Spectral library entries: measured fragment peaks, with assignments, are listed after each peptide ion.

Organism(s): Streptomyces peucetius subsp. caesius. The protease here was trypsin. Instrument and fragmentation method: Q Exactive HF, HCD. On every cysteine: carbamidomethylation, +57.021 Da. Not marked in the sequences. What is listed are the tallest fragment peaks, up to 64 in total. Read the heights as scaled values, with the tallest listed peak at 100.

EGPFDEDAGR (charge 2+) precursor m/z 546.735
> pic 84.045 intensité 14 imm E-H2O
> pic 84.081 intensité 21
> pic 86.097 intensité 65
> pic 101.072 intensité 12
> pic 102.055 intensité 8 a1
> pic 110.072 intensité 31
> pic 112.088 intensité 13 imm R-NH3
> pic 113.071 intensité 9
> pic 115.087 intensité 13
> pic 120.081 intensité 15 imm F
> pic 129.103 intensité 39
> pic 130.087 intensité 15
> pic 136.076 intensité 37
> pic 141.102 intensité 10
> pic 143.118 intensité 43
> pic 147.113 intensité 16
> pic 158.093 intensité 20 y1-NH3
> pic 167.094 intensité 19
> pic 169.097 intensité 11
> pic 171.113 intensité 21
> pic 173.093 intensité 14
> pic 175.120 intensité 100 y1
> pic 185.165 intensité 8
> pic 186.088 intensité 8
> pic 187.108 intensité 13
> pic 187.144 intensité 18
> pic 201.124 intensité 15
> pic 203.102 intensité 8
> pic 204.134 intensité 9
> pic 207.113 intensité 31
> pic 212.103 intensité 8
> pic 215.140 intensité 15
> pic 217.134 intensité 25
> pic 225.724 intensité 8
> pic 226.119 intensité 13
> pic 232.140 intensité 11 y2
> pic 235.108 intensité 8
> pic 266.113 intensité 26 b3-H2O
> pic 270.143 intensité 27
> pic 288.156 intensité 18
> pic 297.119 intensité 11
> pic 300.156 intensité 23
> pic 303.178 intensité 37 y3
> pic 385.186 intensité 8
> pic 418.207 intensité 15 y4
> pic 432.258 intensité 78
> pic 453.703 intensité 15 y8^2
> pic 487.262 intensité 22
> pic 502.280 intensité 10
> pic 503.299 intensité 19
> pic 512.257 intensité 9
> pic 528.301 intensité 20
> pic 529.284 intensité 35
> pic 530.272 intensité 14
> pic 558.299 intensité 15
> pic 629.340 intensité 21
> pic 662.274 intensité 44 y6
> pic 680.345 intensité 10
> pic 724.408 intensité 11
> pic 737.359 intensité 13
> pic 809.338 intensité 22 y7
> pic 848.503 intensité 8
> pic 857.446 intensité 11
> pic 922.443 intensité 15
Posterior probability: 0.99

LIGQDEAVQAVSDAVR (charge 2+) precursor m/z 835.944
> pic 120.081 intensité 37
> pic 129.103 intensité 17
> pic 136.076 intensité 15
> pic 143.118 intensité 98
> pic 172.108 intensité 84
> pic 175.119 intensité 61 y1
> pic 187.071 intensité 27
> pic 199.180 intensité 93 a2
> pic 200.103 intensité 100
> pic 224.384 intensité 46
> pic 226.154 intensité 70
> pic 227.176 intensité 25 b2
> pic 242.187 intensité 39
> pic 270.180 intensité 27
> pic 274.158 intensité 24
> pic 277.118 intensité 23
> pic 286.140 intensité 34 int(DAV)
> pic 301.494 intensité 16
> pic 301.526 intensité 29
> pic 302.155 intensité 27
> pic 315.201 intensité 39
> pic 345.225 intensité 28 y3
> pic 347.173 intensité 19
> pic 353.435 intensité 14
> pic 406.163 intensité 34
> pic 518.308 intensité 63
> pic 547.285 intensité 31 y5
> pic 626.325 intensité 23
> pic 646.357 intensité 21 y6
> pic 647.347 intensité 80
> pic 676.318 intensité 15
> pic 698.397 intensité 29
> pic 717.391 intensité 39 y7
> pic 762.383 intensité 27
> pic 828.429 intensité 27 y8-NH3
> pic 833.420 intensité 33
> pic 845.459 intensité 83 y8
> pic 944.513 intensité 45 y9
> pic 996.474 intensité 40
> pic 1015.551 intensité 39 y10
> pic 1067.524 intensité 34
> pic 1144.608 intensité 27 y11
> pic 1196.554 intensité 43
> pic 1255.634 intensité 34
> pic 1259.614 intensité 60 y12
> pic 1260.598 intensité 33
> pic 1325.592 intensité 27
> pic 1368.727 intensité 27
> pic 1369.708 intensité 27
> pic 1434.172 intensité 16
> pic 1444.685 intensité 47 y14
> pic 1472.657 intensité 51
Posterior probability: 0.99

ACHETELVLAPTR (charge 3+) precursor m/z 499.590
> pic 110.072 intensité 14 imm H
> pic 113.072 intensité 8
> pic 120.081 intensité 20
> pic 129.102 intensité 83
> pic 130.086 intensité 20
> pic 131.081 intensité 43
> pic 136.076 intensité 20
> pic 141.066 intensité 7
> pic 143.118 intensité 8
> pic 147.113 intensité 34
> pic 157.134 intensité 8
> pic 158.092 intensité 7 y1-NH3
> pic 159.077 intensité 57
> pic 169.098 intensité 15
> pic 171.113 intensité 9
> pic 175.120 intensité 29 y1
> pic 185.129 intensité 8
> pic 185.164 intensité 18
> pic 186.124 intensité 31
> pic 198.149 intensité 30
> pic 201.123 intensité 30
> pic 202.121 intensité 8
> pic 204.135 intensité 10
> pic 213.159 intensité 22
> pic 214.119 intensité 7 y4-NH3^2
> pic 216.134 intensité 12
> pic 224.793 intensité 13
> pic 229.119 intensité 13
> pic 234.145 intensité 55
> pic 246.182 intensité 16
> pic 256.094 intensité 17
> pic 267.112 intensité 7
> pic 274.104 intensité 100
> pic 276.165 intensité 7 y2
> pic 286.141 intensité 13
> pic 288.203 intensité 13
> pic 301.505 intensité 9
> pic 326.246 intensité 8
> pic 328.187 intensité 16
> pic 356.195 intensité 10 y3-NH3
> pic 359.192 intensité 12
> pic 373.220 intensité 30 y3
> pic 385.206 intensité 8
> pic 397.209 intensité 39
> pic 398.211 intensité 40
> pic 411.224 intensité 12
> pic 444.258 intensité 34 y4
> pic 484.323 intensité 10
> pic 510.293 intensité 32
> pic 511.295 intensité 37
> pic 557.341 intensité 44 y5
> pic 609.358 intensité 23
> pic 610.365 intensité 47
> pic 656.398 intensité 44
> pic 723.452 intensité 17
> pic 728.266 intensité 23 b6
> pic 743.396 intensité 8
> pic 784.495 intensité 11
> pic 838.479 intensité 27
> pic 841.353 intensité 19 b7
> pic 842.346 intensité 7
> pic 895.495 intensité 25
> pic 940.425 intensité 7 b8
> pic 945.517 intensité 9
Posterior probability: 0.99